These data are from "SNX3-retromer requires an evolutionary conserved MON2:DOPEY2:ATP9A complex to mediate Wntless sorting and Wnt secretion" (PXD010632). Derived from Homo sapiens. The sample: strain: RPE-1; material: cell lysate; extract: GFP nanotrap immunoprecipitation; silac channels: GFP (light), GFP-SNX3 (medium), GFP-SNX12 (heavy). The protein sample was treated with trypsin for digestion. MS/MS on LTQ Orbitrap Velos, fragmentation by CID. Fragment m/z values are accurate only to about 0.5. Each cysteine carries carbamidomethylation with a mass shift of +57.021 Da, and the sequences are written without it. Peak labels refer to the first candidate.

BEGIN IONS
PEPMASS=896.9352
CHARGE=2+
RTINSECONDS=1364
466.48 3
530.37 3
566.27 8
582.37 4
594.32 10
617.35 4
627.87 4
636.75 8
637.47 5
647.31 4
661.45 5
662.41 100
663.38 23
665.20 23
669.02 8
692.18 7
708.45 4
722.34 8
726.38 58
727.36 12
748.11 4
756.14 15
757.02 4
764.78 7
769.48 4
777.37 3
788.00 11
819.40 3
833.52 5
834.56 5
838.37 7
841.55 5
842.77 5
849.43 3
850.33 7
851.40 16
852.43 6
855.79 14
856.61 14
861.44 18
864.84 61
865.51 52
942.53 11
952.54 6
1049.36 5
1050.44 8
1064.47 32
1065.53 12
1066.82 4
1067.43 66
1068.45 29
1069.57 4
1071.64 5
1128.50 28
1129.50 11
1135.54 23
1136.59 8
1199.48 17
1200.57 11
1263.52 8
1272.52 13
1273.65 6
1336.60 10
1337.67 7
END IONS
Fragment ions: 530.37: y_4, 726.38: y_6 +PV, 942.53: y_8 +TD, 1128.50: y_10 +GE, 1199.48: y_11 +A, 1336.60: y_12 +H, 669.02: y_12^2, 594.32: b_5, 665.20: b_6 +A, 722.34: b_7 +G, 851.40: b_8 +E, 952.54: b_9 +T, 1067.43: b_10 +D, 1263.52: b_12 +PV, 708.45: y_6-H2O, 788.00: y_14-H2O^2, 647.31: b_6-H2O, 1049.36: b_10-H2O, 1050.44: b_10-NH3, 566.27: a_5, 727.36: y_6 13C, 852.43: b_8 13C, 1068.45: b_10 13C, 1129.50: y_10 13C, 1200.57: y_11 13C, 1337.67: y_12 13C
Ranking:
1. TVQQHAGETDPVTTM(+15.99)R(+6.02) | 99%
Chemical formula: C66[13C]6H119N23O28S | Precursor mass error: +2.3 ppm | Cleavages seen: 8 of 15 | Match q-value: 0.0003 | Source protein: Hydroxyacylglutathione hydrolase, mitochondrial (HAGH, Q16775) | Observed mass: 1791.856 Da | Stretches of unproven order: T1-Q4, P11-V12, T13-R16